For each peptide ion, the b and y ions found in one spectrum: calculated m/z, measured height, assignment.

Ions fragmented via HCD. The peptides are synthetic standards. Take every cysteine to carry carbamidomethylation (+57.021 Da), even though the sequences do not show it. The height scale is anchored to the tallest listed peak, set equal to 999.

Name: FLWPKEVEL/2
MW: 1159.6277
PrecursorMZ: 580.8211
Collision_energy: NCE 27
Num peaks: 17
132.102 198 y1
261.160 370 b2
357.705 11 y6^2
447.239 107 b3
450.745 240 y7^2
450.753 240 b7^2
489.255 13 y4
507.287 9 y8^2
515.274 19 b8^2
544.292 11 b4
617.350 57 y5
714.403 905 y6
801.429 41 b6
900.483 999 y7
900.498 999 b7
1013.567 36 y8
1029.540 221 b8

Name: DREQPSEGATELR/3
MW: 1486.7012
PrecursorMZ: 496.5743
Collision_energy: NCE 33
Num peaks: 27
175.119 109 y1
259.650 45 y4^2
265.122 57 b4^2
272.135 37 b2
288.203 279 y2
295.169 6 y5^2
313.648 30 b5^2
357.164 79 b6^2
401.178 107 b3
417.246 148 y3
421.686 24 b7^2
450.196 39 b8^2
480.243 51 y9^2
485.715 10 b9^2
518.293 337 y4
529.237 999 b4
589.330 139 y5
626.289 7 b5
646.352 769 y6
657.302 4 b12^2
713.321 119 b6
775.394 368 y7
842.364 83 b7
862.427 115 y8
899.385 89 b8
959.479 21 y9
970.422 22 b9

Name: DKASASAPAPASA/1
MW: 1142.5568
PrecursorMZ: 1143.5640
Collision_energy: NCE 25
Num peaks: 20
244.129 15 b2
315.166 23 b3
345.177 394 y4
402.198 32 b4
416.214 24 y5
473.235 82 b5
513.267 999 y6
560.267 73 b6
584.304 276 y7
631.305 834 b7
671.336 123 y8
728.357 88 b8
742.373 51 y9
799.394 881 b9
829.405 58 y10
896.447 23 b10
900.442 44 y11
967.484 222 b11
1028.537 96 y12
1054.516 186 b12

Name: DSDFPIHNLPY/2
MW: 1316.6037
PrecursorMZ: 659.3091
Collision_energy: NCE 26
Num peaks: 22
182.081 5 y1
203.066 40 b2
279.134 999 y2
318.093 200 b3
392.218 13 y3
427.232 26 y7^2
463.704 11 b8^2
465.162 44 b4
500.766 20 y8^2
520.246 40 b9^2
562.214 14 b5
568.772 57 b10^2
601.796 2 y10^2
643.320 31 y5
675.298 5 b6
756.404 9 y6
812.357 22 b7
853.457 230 y7
926.400 107 b8
1000.525 49 y8
1039.484 593 b9
1115.552 28 y9

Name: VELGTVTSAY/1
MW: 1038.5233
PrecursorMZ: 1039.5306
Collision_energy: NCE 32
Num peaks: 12
182.081 141 y1
229.118 999 b2
253.118 263 y2
340.150 146 y3
342.202 393 b3
441.198 171 y4
500.271 696 b5
540.266 67 y5
599.340 264 b6
700.388 96 b7
811.420 74 y8
858.457 52 b9

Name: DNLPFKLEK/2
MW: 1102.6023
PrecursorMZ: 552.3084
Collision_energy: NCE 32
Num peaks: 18
147.113 84 y1
230.077 999 b2
276.155 24 y2
343.161 53 b3
381.231 96 y6^2
389.239 64 y3
437.773 46 y7^2
440.214 9 b4
494.795 28 y8^2
517.334 55 y4
587.282 4 b5
664.403 58 y5
715.377 7 b6
761.456 846 y6
828.461 23 b7
874.540 91 y7
957.504 33 b8
988.583 4 y8

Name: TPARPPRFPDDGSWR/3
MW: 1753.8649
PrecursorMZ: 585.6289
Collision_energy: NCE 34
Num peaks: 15
175.119 999 y1
199.108 272 b2
270.145 108 b3
388.730 231 b7^2
416.683 250 y7^2
426.246 182 b4
505.252 931 y4
568.304 741 b10^2
620.279 608 y5
625.817 586 b11^2
665.320 906 y11^2
697.844 331 b13^2
790.884 106 b14^2
832.358 320 y7
979.427 136 y8

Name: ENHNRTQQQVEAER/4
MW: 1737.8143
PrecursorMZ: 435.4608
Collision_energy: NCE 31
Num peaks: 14
175.119 265 y1
188.103 14 y3^2
304.162 74 y2
336.825 18 b8^3
375.199 474 y3
376.675 12 b6^2
381.152 14 b3
440.705 167 b7^2
504.241 999 y4
504.734 475 b8^2
568.763 380 b9^2
603.310 141 y5
880.402 52 b7
1008.461 37 b8

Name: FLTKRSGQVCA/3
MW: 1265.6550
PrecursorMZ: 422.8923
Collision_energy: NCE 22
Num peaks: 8
250.086 163 y2
261.160 109 b2
362.207 22 b3
459.761 205 b8^2
503.759 46 y9^2
509.296 999 b9^2
560.301 18 y10^2
589.311 360 b10^2

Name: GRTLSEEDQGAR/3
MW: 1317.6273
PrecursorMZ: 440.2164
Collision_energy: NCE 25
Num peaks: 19
175.119 261 y1
216.122 42 y4^2
246.156 59 y2
258.150 26 b5^2
273.635 57 y5^2
303.178 999 y3
315.178 37 b3
387.193 53 b7^2
402.678 289 y7^2
428.262 351 b4
431.236 344 y4
444.707 33 b8^2
515.294 275 b5
546.263 509 y5
644.336 443 b6
675.306 218 y6
773.379 167 b7
804.348 217 y7
888.406 119 b8

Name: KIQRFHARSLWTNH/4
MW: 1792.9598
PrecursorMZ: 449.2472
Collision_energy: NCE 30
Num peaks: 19
156.077 766 y1
242.186 19 b2
270.120 33 y2
305.159 23 y7^3
371.167 37 y3
374.525 13 y9^3
405.740 23 b6^2
475.274 32 b11^3
492.754 37 y8^2
508.956 37 b12^3
518.268 502 y12^3
546.971 52 b13^3
555.962 999 y13^3
557.247 35 y4
561.284 35 y9^2
619.367 27 b10^2
634.818 26 y10^2
712.407 22 b11^2
762.931 31 b12^2

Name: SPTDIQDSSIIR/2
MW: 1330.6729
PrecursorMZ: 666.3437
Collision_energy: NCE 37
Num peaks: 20
175.119 299 y1
185.092 410 b2
286.140 110 b3
288.203 83 y2
401.167 539 b4
401.287 47 y3
409.722 9 y7^2
488.319 96 y4
514.251 55 b5
575.351 790 y5
622.828 54 y11^2
642.309 8 b6
690.378 541 y6
757.336 11 b7
818.437 999 y7
931.521 549 y8
1046.548 546 y9
1147.595 471 y10
1157.568 52 b11
1244.648 10 y11

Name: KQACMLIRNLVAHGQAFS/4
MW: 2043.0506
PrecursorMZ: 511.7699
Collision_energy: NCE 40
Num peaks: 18
106.050 493 y1
110.071 999 imm. H
253.118 47 y2
257.161 25 b2
328.198 30 b3
488.229 16 b4
501.273 29 b8^2
512.615 84 b13^3
531.622 286 b14^3
558.294 56 b9^2
574.308 211 b15^3
597.987 33 b16^3
614.836 121 b10^2
664.370 125 b11^2
699.889 318 b12^2
768.419 53 b13^2
796.929 207 b14^2
1199.628 21 y11

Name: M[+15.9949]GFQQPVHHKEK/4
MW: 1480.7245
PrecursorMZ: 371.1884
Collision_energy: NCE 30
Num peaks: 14
147.113 320 y1
205.064 549 b2
271.158 96 y4^2
276.155 89 y2
292.168 78 y7^3
339.688 866 y5^2
352.133 999 b3
389.222 246 y6^2
404.250 305 y3
437.748 925 y7^2
480.191 334 b4
541.309 590 y4
678.368 577 y5
777.437 74 y6